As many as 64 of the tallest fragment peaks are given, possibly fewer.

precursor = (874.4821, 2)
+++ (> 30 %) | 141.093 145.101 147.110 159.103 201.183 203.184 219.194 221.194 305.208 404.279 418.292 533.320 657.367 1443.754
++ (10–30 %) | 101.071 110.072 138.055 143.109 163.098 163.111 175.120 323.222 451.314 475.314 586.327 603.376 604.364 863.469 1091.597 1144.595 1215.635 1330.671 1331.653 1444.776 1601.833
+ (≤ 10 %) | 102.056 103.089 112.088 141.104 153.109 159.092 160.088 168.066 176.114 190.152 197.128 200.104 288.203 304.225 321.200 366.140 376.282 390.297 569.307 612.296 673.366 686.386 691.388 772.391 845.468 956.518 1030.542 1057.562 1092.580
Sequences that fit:
- [+304.2054]-IDASTAIDAPSNLR 0.99
Modified residues: an iTRAQ 8-plex tag on the N-terminus
Molecular formula: C67[13C]7H126N21[15N]O26
Error: +4.4 ppm
Bonds covered: 11 of 13
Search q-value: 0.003
Measured neutral mass: 1746.950 Da
Termini: one end was not made by the enzyme
Order not fixed by the main ion series: P10-N12
Labelled peaks: y1 175.12 | y2 288.20 | y5 586.33 | y6 657.37 | y7 772.39 | y9 956.52 | y10 1057.56 | y11 1144.60 | y12 1215.64 | y13 1330.67 | b1 418.29 | b2 533.32 | b3 604.36 | b4 691.39 | b6 863.47 | b8 1091.60 | y5-NH3 569.31 | b6-H2O 845.47 | b12-NH3 1443.75 | a1 390.30 | R-NH3 immonium 112.09

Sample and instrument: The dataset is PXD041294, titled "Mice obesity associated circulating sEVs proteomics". The study asks how obesity changes the protein cargo of circulating small extracellular vesicles (sEVs) and how this affects breast cancer. Plasma sEVs from C57BL/6 mice fed a high fat diet or a matched control diet (4 female and 4 male each) were profiled by iTRAQ 8-plex quantitative proteomics, with all groups pooled into one labelled mixture. Conditions of this sample: organism: Mus musculus; strain: C57BL/6; material: circulating small extracellular vesicles from blood; extract: ultracentrifugation-purified small extracellular vesicles, tryptic peptides; diet: control diet and high fat diet samples mixed (iTRAQ). Digested with trypsin. Instrument used: Q Exactive.